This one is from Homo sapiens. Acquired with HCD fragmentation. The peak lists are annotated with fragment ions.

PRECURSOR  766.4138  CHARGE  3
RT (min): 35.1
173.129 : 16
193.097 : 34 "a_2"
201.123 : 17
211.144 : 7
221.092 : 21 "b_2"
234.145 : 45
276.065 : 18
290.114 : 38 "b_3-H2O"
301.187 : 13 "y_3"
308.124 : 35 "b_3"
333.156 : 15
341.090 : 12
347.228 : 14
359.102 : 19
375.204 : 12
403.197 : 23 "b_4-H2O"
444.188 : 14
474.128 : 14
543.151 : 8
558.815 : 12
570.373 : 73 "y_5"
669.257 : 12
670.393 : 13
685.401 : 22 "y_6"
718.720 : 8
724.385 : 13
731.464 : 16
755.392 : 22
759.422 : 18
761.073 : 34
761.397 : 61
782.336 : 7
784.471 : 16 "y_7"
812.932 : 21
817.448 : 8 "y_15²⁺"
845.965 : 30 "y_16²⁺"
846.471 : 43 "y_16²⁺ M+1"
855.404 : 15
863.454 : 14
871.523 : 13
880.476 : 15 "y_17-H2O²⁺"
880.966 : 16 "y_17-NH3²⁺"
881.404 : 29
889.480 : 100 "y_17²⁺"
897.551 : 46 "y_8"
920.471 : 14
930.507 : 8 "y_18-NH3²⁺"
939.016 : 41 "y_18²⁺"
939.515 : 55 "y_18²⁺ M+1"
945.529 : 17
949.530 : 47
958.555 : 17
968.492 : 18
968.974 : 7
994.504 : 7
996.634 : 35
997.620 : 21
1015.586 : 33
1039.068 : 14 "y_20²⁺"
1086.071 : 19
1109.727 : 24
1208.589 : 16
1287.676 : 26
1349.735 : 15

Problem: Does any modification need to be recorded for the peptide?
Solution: No modification to report.

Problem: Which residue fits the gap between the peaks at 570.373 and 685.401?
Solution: The gap amounts to 115.028; the matching residue is aspartate (D) at residue mass 115.027.

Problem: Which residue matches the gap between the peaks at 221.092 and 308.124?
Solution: The residue matching the gap of 87.032 is serine (S), residue mass 87.032.

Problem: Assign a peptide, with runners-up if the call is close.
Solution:
* GYSLVSGGTDNHLVLVDLRPKG (high, 99%)

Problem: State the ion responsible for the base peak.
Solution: The ion observed at m/z 889.480 is y_17²⁺. It represents the last 17 residues (SGGTDNHLVLVDLRPKG), charge 2+.

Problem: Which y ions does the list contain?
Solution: y3, y5, y6, y7, y8, y15, y16, y17, y18 and y20.

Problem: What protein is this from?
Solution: Serine hydroxymethyltransferase, mitochondrial (SHMT2, P34897), residues 369 to 390.